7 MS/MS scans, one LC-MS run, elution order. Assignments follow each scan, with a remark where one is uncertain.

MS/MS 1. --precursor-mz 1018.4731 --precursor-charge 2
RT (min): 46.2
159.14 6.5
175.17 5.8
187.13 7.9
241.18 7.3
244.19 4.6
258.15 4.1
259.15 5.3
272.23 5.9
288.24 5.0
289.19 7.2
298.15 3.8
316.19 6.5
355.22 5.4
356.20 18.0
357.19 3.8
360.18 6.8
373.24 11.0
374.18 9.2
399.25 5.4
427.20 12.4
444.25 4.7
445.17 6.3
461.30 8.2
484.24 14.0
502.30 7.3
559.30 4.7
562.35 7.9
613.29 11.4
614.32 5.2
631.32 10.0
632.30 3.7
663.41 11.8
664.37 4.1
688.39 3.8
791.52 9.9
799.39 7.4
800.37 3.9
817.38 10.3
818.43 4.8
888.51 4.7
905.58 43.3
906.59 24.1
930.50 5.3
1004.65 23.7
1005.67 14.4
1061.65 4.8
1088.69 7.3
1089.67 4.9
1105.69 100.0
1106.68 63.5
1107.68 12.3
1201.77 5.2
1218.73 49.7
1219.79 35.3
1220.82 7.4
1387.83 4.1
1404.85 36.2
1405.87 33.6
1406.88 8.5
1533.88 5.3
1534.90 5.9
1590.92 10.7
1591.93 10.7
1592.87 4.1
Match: EEDAGEWITVNQTTTAS(fo)R 0.35; EEDAGEWITVNQTTT(fo)ASR 0.25; EEDAGEWITVNQTT(fo)TASR 0.15; EEDAGEWITVNQT(fo)TTASR 0.15
The peaks do not settle the modification site.
Annotation, assuming the first: Imm-W = 159.14; y1 = 175.17; b2-H2O = 241.18; b2 = 259.15; y2-H2O = 272.23; b3-H2O = 356.20; b4-H2O = 427.20; b4 = 445.17; b5-H2O = 484.24; b5 = 502.30; b6-H2O = 613.29; b6 = 631.32; b6 M+1 = 632.30; b7-H2O = 799.39; b7 = 817.38; b7 M+1 = 818.43; y8-H2O = 888.51; y8 = 906.59; b8 = 930.50; y9 = 1005.67; y10-H2O = 1088.69; y10 = 1106.68; y10 M+1 = 1107.68; y11-H2O = 1201.77; y11 = 1219.79; y11 M+1 = 1220.82; y12-H2O = 1387.83; y12 = 1405.87; y12 M+1 = 1406.88; y13 = 1534.90; y14 = 1591.93; y14 M+1 = 1592.87

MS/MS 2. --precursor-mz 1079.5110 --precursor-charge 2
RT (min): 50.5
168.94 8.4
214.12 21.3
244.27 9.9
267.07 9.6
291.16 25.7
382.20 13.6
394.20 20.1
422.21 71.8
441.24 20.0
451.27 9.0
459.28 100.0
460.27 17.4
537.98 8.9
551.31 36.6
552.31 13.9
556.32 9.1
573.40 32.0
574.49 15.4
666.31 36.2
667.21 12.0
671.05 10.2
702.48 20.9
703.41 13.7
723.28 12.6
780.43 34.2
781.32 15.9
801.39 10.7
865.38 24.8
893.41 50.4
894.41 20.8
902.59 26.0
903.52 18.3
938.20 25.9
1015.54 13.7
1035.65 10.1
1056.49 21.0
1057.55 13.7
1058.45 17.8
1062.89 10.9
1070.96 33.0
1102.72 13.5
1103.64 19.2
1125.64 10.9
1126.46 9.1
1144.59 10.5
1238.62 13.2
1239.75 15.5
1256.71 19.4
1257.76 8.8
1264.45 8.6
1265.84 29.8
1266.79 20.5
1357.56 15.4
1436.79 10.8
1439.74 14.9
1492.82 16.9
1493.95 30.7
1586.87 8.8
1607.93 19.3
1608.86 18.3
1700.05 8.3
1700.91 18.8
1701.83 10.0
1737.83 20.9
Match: (fo)-NAAHEDGGIYSLTVENPAGSK 0.85
Annotation: b2 = 214.12; b3-H2O = 267.07; y3 = 291.16; a4 = 394.20; b4 = 422.21; y5-H2O = 441.24; y5 = 459.28; y5 M+1 = 460.27; b5 = 551.31; b5 M+1 = 552.31; y6-NH3 = 556.32; y6 = 573.40; y6 M+1 = 574.49; b6 = 666.31; b6 M+1 = 667.21; y7 = 702.48; b7 = 723.28; b8 = 780.43; b8 M+1 = 781.32; y8 = 801.39; a9 = 865.38; b9 = 893.41; b9 M+1 = 894.41; y9 = 902.59; y9 M+1 = 903.52; y10 = 1015.54; b10 = 1056.49; b10 M+1 = 1057.55; precursor-H2O^2 = 1070.96; y11 = 1102.72; b11-H2O = 1125.64; b11-H2O M+1 = 1126.46; b12-H2O = 1238.62; b12-NH3 = 1239.75; b12 = 1256.71; b12 M+1 = 1257.76; y12 = 1265.84; y12 M+1 = 1266.79; b13 = 1357.56; b14-NH3 = 1439.74; y15 = 1492.82; y16 = 1607.93; y16 M+1 = 1608.86; b16 = 1700.05

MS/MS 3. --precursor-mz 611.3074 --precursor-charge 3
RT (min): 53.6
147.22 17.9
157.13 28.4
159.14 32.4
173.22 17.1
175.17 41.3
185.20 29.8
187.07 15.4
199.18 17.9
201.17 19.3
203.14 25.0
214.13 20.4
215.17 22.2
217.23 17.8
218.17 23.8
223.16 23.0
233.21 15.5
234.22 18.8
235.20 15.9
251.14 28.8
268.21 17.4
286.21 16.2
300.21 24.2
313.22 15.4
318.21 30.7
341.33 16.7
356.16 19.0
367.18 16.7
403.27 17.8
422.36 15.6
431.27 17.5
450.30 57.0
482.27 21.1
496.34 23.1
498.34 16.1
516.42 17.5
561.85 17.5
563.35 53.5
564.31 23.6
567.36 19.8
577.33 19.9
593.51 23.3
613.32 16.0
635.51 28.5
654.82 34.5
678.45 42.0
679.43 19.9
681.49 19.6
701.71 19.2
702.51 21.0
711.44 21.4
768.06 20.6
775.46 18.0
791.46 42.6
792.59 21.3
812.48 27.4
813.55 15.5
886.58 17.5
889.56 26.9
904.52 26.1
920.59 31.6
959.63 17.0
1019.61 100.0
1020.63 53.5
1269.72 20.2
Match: (fo)-ANVHIPNDMMNHVLAK 0.90
Annotation: y1 = 147.22; y2-NH3 = 201.17; b2 = 214.13; y2 = 218.17; b3 = 313.22; y6^2 = 341.33; b4 = 450.30; b5 = 563.35; b5 M+1 = 564.31; y5 = 567.36; y11^2 = 635.51; y6 = 681.49; y7 = 812.48; y7 M+1 = 813.55; b8 = 889.56; y11 = 1269.72

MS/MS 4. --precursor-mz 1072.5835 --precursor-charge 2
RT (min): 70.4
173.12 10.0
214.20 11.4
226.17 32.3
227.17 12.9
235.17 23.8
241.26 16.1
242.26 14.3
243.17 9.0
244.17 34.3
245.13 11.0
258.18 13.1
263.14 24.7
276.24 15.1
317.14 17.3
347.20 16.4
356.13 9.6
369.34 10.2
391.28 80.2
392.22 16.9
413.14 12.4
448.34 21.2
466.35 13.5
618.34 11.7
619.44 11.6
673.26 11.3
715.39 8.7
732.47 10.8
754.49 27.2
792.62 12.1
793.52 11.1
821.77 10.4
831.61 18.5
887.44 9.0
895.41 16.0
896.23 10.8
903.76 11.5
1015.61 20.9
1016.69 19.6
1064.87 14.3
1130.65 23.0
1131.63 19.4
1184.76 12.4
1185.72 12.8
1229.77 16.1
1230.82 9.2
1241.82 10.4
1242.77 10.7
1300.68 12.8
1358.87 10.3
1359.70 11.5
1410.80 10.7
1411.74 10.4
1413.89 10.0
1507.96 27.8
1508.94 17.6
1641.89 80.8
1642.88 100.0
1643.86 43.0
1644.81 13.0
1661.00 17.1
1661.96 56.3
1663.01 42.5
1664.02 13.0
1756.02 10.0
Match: (fo)-VLDKPGPPAGPLEINGLTAEK 0.80
Annotation: b2 = 241.26; y2-H2O = 258.18; y2 = 276.24; y3 = 347.20; b3 = 356.13; y4 = 448.34; b4-H2O = 466.35; y6 = 618.34; y7-NH3 = 715.39; y7 = 732.47; b16^2 = 792.62; y18^2 = 895.41; b9 = 903.76; y11 = 1184.76; y12 = 1241.82; y17 = 1661.00

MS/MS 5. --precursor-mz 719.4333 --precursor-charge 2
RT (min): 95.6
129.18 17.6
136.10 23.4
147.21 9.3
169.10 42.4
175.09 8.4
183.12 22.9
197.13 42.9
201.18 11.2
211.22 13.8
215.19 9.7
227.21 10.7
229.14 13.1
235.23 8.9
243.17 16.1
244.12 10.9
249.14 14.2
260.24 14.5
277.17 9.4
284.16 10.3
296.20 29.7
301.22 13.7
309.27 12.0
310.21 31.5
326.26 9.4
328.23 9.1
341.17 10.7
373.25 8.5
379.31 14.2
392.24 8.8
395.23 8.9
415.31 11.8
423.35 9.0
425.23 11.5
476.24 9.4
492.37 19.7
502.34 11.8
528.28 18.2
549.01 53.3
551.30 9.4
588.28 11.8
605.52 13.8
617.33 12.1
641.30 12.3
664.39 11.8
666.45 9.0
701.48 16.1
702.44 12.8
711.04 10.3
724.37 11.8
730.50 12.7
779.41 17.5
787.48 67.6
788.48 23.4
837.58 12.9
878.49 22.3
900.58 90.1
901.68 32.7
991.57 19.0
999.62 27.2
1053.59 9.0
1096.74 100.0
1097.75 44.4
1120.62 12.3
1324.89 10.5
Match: (fo)-ISLPVIGLDEILK 0.60; IS(fo)LPVIGLDEILK 0.30
The peaks do not settle the modification site.
Annotation, assuming the first: y1-H2O = 129.18; y1 = 147.21; a2 = 201.18; b2-H2O = 211.22; b2 = 229.14; y2-NH3 = 243.17; y2 = 260.24; y3 = 373.25; y4 = 502.34; y10^2 = 549.01; y11^2 = 605.52; y5 = 617.33; y6 = 730.50; y7 = 787.48; y7 M+1 = 788.48; y8 = 900.58; y8 M+1 = 901.68; y9 = 999.62; y10 = 1096.74; y10 M+1 = 1097.75

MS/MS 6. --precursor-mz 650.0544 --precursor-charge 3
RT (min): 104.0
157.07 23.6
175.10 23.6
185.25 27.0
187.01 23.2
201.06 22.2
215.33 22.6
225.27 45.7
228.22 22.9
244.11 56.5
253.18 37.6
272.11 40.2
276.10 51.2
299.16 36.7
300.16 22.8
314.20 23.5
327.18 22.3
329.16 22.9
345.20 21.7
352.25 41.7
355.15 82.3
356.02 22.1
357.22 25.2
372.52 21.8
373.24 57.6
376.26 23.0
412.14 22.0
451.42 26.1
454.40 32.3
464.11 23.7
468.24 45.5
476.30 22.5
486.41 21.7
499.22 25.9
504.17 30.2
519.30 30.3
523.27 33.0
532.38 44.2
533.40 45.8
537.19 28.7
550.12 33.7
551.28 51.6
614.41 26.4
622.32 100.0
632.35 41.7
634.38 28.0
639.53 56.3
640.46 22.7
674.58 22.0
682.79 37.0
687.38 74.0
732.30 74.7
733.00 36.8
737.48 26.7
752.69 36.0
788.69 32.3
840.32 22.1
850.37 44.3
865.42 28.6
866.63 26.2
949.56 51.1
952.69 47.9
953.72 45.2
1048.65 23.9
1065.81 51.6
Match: (fo)-AGDTIVLNAISILGKPLPK 0.90
Annotation: b2 = 157.07; y2 or a3 = 244.11; b3 = 272.11; a4 = 345.20; y3 = 357.22; b4 = 373.24; y4 = 454.40; b5 = 486.41; y10^2 = 533.40; y6 = 639.53; y6 M+1 = 640.46; y13^2 = 682.79; y14^2 = 732.30; y7 = 752.69; y15^2 = 788.69; y9 = 952.69; y10 = 1065.81

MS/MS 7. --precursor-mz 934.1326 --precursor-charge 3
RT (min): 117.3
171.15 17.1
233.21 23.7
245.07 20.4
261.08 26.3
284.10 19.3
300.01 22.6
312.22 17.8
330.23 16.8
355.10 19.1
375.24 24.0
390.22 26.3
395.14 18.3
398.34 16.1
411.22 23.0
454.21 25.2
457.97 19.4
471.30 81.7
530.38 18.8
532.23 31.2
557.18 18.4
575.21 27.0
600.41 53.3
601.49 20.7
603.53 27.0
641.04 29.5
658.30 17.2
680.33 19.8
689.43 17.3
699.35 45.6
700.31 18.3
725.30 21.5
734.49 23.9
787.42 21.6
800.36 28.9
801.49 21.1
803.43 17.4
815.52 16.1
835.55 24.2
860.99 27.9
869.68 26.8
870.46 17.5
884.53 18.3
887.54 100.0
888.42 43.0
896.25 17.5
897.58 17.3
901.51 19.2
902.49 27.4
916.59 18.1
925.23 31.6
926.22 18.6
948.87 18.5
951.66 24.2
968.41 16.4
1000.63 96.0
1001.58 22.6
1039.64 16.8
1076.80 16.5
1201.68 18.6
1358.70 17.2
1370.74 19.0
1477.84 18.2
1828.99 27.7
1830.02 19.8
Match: VFQSSANYAENFIQSIISTVEPAQR picked at isotope +1 0.30; VFQSSANYAENFIQ(deam)SIISTVEPAQR 0.20; VFQSSANYAEN(deam)FIQSIISTVEPAQR 0.20
Annotation, assuming the first: b3 = 375.24; y4-NH3 = 454.21; y4 = 471.30; b5-NH3 = 532.23; y5 = 600.41; y5 M+1 = 601.49; y6 = 699.35; y6 M+1 = 700.31; b7 = 734.49; b14^2 or y7 = 800.36; y8 = 887.54; y8 M+1 = 888.42; b8 = 897.58; y16^2 = 916.59; b9 = 968.41; y9 = 1000.63; y9 M+1 = 1001.58; b12 = 1358.70

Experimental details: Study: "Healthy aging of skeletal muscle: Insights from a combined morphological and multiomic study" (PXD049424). Species of origin: Homo sapiens. Sample details: material: skeletal muscle biopsy; clinical group: healthy (no neuromuscular disorder); extract: whole tissue protein lysate, tryptic digest. The sample was digested using trypsin. The fragmentation method was HCD, and the measurements were made on Orbitrap Fusion Lumos. Fragment masses are of low resolution, good to about 0.5 m/z.